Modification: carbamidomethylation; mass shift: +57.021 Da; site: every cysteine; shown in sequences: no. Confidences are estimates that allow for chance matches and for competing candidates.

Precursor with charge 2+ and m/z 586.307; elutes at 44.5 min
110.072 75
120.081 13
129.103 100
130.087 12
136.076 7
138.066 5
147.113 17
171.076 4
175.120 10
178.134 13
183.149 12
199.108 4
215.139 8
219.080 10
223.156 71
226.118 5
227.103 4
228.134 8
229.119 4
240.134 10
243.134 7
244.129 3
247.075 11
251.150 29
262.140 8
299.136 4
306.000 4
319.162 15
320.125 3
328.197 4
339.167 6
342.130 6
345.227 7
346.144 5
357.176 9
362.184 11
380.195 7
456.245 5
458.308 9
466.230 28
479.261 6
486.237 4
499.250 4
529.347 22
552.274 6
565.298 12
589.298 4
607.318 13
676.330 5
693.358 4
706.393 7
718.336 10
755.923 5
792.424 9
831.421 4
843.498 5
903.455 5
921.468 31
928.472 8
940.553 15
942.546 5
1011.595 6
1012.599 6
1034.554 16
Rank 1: HIEVQVFGDK (99%)
Molecular formula: C53H82N14O16
Calculated mass: 1170.6033 Da
Intensity explained: 70%
Bond coverage: 9 of 9
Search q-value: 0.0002
Taxon: Clostridioides difficile
Precursor neutral mass: 1170.599 Da
Residues the ladder does not order: none
Interpreted peaks:
110.072 75 immonium H
120.081 13 immonium F
129.103 100 y1-18
130.087 12 y1-17
136.076 7 none
138.066 5 none
147.113 17 y1
171.076 4 none
175.120 10 none
178.134 13 none
183.149 12 none
199.108 4 none
215.139 8 internal IE-28
219.080 10 none
223.156 71 a2
226.118 5 none
227.103 4 none
228.134 8 internal VQ
229.119 4 internal EV
240.134 10 none
243.134 7 internal IE
244.129 3 y2-18
247.075 11 none
251.150 29 b2
262.140 8 y2
299.136 4 none
306.000 4 none
319.162 15 y3
320.125 3 internal FGD
328.197 4 none
339.167 6 internal EVQ-18
342.130 6 none
345.227 7 none
346.144 5 none
357.176 9 internal EVQ
362.184 11 b3-18
380.195 7 b3
456.245 5 internal EVQV
458.308 9 none
466.230 28 y4
479.261 6 b4
486.237 4 none
499.250 4 none
529.347 22 none
552.274 6 none
565.298 12 y5
589.298 4 none
607.318 13 b5
676.330 5 y6-17
693.358 4 y6
706.393 7 b6
718.336 10 none
755.923 5 none
792.424 9 y7
831.421 4 none
843.498 5 none
903.455 5 y8-18
921.468 31 y8
928.472 8 none
940.553 15 none
942.546 5 none
1011.595 6 none
1012.599 6 none
1034.554 16 y9

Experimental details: The sample under study is from Clostridioides difficile 630. The sample: strain: 630; material: spores; extract: total spore proteins, urea 8 M. For digestion, trypsin was used. Measured on Q Exactive HF (HCD).